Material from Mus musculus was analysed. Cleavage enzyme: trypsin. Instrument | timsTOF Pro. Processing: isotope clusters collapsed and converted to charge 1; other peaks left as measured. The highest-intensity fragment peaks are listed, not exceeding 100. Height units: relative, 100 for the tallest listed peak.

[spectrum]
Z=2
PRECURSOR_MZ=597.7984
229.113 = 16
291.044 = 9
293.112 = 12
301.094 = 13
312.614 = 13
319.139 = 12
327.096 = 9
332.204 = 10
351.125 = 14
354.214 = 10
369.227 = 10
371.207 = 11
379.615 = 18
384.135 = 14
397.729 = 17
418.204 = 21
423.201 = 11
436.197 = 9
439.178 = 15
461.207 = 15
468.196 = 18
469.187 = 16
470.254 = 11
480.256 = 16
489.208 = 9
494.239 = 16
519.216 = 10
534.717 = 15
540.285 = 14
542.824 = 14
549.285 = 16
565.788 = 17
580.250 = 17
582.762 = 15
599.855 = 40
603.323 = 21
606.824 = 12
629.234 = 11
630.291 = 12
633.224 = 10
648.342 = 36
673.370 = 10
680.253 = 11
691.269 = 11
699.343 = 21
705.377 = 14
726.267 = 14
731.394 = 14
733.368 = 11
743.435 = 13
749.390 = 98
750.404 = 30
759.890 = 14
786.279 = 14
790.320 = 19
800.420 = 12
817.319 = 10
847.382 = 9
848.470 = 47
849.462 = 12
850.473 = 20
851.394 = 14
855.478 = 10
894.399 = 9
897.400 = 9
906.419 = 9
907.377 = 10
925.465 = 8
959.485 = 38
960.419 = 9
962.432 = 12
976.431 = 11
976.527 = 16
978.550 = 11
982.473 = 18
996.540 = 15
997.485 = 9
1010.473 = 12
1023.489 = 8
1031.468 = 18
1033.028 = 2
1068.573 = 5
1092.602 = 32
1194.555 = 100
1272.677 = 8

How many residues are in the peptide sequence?
Length: 10 residues.

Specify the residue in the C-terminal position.
The residue is arginine (R).

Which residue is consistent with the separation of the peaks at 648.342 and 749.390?
Measured gap 101.048 versus residue mass 101.048: a match to threonine (T).

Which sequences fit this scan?
SMQVTVLTC[Carbamidomethyl]R
Reliability: 99%

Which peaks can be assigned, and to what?
436.197 y3 | 549.285 y4 | 648.342 y5 | 749.390 y6 | 848.470 y7 | 976.527 y8 | 731.394 y6-H2O | 959.485 y8-NH3 | 480.256 y8-NH3²⁺ | 319.139 a3

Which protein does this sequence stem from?
Proteasome assembly chaperone 1 (Psmg1, Q9JK23), residues 162 to 171.

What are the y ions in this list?
y3, y4, y5, y6, y7 and y8.